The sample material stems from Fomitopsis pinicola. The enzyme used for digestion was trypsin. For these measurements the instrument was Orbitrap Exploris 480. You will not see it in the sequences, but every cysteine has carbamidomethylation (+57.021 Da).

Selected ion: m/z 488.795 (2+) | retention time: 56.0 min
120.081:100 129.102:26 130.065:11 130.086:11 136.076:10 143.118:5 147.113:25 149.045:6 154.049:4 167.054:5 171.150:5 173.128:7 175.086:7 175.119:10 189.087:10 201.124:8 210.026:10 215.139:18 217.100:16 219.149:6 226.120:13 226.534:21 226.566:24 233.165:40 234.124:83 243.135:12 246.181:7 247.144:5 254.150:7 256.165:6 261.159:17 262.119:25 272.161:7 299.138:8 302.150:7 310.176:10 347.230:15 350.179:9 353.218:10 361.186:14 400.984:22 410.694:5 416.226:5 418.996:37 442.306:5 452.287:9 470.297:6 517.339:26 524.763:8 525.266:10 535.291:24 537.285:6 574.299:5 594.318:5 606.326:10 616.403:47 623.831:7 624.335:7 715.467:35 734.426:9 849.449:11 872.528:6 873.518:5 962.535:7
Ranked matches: {"NFVVGITVK": "almost certain"}
PTMs: none | Formula: C46H77N11O12 | Cleavages seen: 6 of 8 | Precursor neutral mass: 975.575 Da | Residues whose order the peaks leave open: N1-F2, G5-I6
Annotation: 120.081 = imm(F), 129.102 = y1-H2O, 130.086 = y1-NH3, 147.113 = y1, 173.128 = internal TV-CO, 201.124 = internal TV, 215.139 = internal IT, 219.149 = internal FV-CO, 234.124 = a2, 246.181 = y2, 247.144 = internal FV, 254.150 = internal GIT-H2O, 256.165 = internal VVG, 262.119 = b2, 272.161 = internal GIT, 347.230 = y3, 361.186 = b3, 442.306 = y4-H2O, 517.339 = y5, 616.403 = y6, 715.467 = y7
Further peaks fit a co-eluting peptide: IFLELDKAPQYK/3 at m/z 488.94, with 261.159 = b2, 310.176 = y2, 535.291 = y4, 606.326 = y5, 849.449 = y7, 962.535 = y8